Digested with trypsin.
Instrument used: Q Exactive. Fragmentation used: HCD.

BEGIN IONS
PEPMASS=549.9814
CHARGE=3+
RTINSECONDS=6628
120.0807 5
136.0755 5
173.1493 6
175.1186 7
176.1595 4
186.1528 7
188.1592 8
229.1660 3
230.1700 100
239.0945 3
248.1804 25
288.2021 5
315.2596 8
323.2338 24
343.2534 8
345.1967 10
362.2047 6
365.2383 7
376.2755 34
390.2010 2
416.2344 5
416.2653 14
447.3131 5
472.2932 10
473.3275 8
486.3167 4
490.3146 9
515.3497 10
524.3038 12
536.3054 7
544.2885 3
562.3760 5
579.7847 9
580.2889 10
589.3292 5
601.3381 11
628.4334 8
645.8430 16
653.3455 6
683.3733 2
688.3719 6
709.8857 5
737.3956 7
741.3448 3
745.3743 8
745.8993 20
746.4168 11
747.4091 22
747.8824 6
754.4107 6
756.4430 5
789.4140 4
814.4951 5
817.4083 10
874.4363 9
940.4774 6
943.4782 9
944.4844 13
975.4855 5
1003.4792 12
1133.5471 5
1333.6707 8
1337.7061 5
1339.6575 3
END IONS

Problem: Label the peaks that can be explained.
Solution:
- 376.2755: y1
- 323.2338: y3^2+
- 416.2653: y5^2+
- 524.3038: y7^2+
- 653.3455: y9^2+
- 343.2534: b1
- 472.2932: b2
- 601.3381: b3
- 688.3719: b4
- 817.4083: b5
- 874.4363: b6
- 1003.4792: b7
- 515.3497: y2-NH3
- 628.4334: y3-NH3
- 814.4951: y5-NH3
- 315.2596: a1
- 789.4140: a5
- 975.4855: a7
- 230.1700: whole tag

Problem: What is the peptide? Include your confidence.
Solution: (+229.16)-LEESEGELRK(+229.16) - very strong

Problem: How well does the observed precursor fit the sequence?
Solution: The calculated m/z comes out at 549.9821, for an error of -1.3 ppm.

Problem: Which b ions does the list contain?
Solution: b1, b2, b3, b4, b5, b6 and b7.

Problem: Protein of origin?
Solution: Cingulin-like protein 1 (CGNL1, Q0VF96), residues 672 to 681.

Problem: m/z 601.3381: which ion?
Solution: m/z: 601.3381 | Ion: b3 | Description: the first 3 residues (LEE), charge 1+